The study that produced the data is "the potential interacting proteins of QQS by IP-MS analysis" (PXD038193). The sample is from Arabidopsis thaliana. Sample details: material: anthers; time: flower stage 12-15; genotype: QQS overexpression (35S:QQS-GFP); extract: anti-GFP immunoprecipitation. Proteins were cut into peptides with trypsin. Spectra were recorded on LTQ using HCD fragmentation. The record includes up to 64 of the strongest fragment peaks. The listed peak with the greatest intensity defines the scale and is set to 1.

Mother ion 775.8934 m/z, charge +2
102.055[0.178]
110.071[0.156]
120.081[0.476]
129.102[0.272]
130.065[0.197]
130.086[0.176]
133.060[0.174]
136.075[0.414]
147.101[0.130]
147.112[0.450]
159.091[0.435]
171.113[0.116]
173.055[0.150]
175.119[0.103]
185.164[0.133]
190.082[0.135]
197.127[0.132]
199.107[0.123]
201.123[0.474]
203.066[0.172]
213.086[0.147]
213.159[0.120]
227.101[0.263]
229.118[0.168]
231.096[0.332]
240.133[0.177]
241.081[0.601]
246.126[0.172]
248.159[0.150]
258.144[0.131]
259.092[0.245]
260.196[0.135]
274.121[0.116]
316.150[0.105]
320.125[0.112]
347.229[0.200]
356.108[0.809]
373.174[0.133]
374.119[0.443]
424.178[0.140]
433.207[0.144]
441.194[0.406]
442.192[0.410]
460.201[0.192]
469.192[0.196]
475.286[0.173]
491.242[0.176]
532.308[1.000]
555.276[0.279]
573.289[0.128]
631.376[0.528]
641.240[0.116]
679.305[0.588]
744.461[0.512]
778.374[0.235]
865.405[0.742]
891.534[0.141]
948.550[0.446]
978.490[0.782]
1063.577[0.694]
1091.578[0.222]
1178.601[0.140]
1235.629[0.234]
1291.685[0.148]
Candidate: SDLGSILSVGMNETK (near certain, 99%)
Mods: none | Elemental formula: C64H111N17O25S | Monoisotopic mass: 1549.7658 Da | Precursor mass error: +4.2 ppm | Matched intensity: 35% | Backbone bonds with an ion: 11 of 14 | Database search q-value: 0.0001 | Precursor neutral mass: 1549.772 Da | Residues the ladder does not order: S1-D2, G10-M11, N12-E13
Ions assigned: E immonium = 102.055, y1-H2O = 129.102, y1-NH3 = 130.086, y1 = 147.112, b2 = 203.066, LGS-H2O internal = 240.133, y2 = 248.159, LGS internal = 258.144, b3 = 316.150, b4 = 373.174, y8^2 = 433.207, b5-H2O = 442.192, b5 = 460.201, y4 = 491.242, b6-H2O = 555.276, b6 = 573.289, y6 = 679.305, y7 = 778.374, y8 = 865.405, y9 = 978.490, y10 = 1091.578, y11 = 1178.601, y12 = 1235.629
Probable co-eluting peptide: EEDIDGFLVGGASLK, charge 2, m/z 775.39; its peaks: b2 = 259.092, y2 = 260.196, y3 = 347.229, b3 = 374.119, y5 = 475.286, y6 = 532.308, y7 = 631.376, y8 = 744.461, y10 = 948.550, y11 = 1063.577, y13 = 1291.685